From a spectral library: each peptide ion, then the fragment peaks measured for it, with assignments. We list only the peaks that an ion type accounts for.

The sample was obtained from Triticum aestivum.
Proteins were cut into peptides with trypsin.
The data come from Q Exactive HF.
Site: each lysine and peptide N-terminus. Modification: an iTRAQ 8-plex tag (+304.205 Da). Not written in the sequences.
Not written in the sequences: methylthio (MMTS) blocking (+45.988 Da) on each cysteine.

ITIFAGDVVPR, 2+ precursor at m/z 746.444
175.119		16 <y1>
255.145		37 <y2-NH3>
272.171		33 <y2>
371.240		9 <y3>
390.299		11 <a1>
391.161		10 <FAGD internal>
418.293		59 <b1>
470.308		81 <y4>
501.331		14 <b2-H2O>
519.340		14 <b2>
614.414		8 <b3-H2O>
632.424		14 <b3>
642.357		13 <y6>
713.393		17 <y7>
779.492		10 <b4>
860.461		34 <y8>
973.545		24 <y9>
1022.577		23 <b7>
1074.592		100 <y10>
1121.645		8 <b8>
Confidence in the match: very high, 99%

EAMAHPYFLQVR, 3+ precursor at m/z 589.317
101.071		6 <Q immonium>
104.053		5 <M immonium>
110.071		100 <H immonium>
136.075		17 <Y immonium>
158.092		7 <y1-NH3>
175.119		23 <y1>
233.128		21 <PY-CO internal>
261.123		14 <PY internal>
305.210		8 <intact tag>
408.191		12 <PYF internal>
422.718		6 <b5++>
434.253		20 <b1>
461.761		8 <y7++>
505.289		35 <b2>
515.330		8 <y4>
608.334		12 <a3>
636.330		42 <b3>
662.398		29 <y5>
679.372		7 <a4>
707.366		50 <b4>
816.430		6 <a5>
825.461		30 <y6>
844.426		8 <b5>
922.513		68 <y7>
Confidence in the match: very high, 99%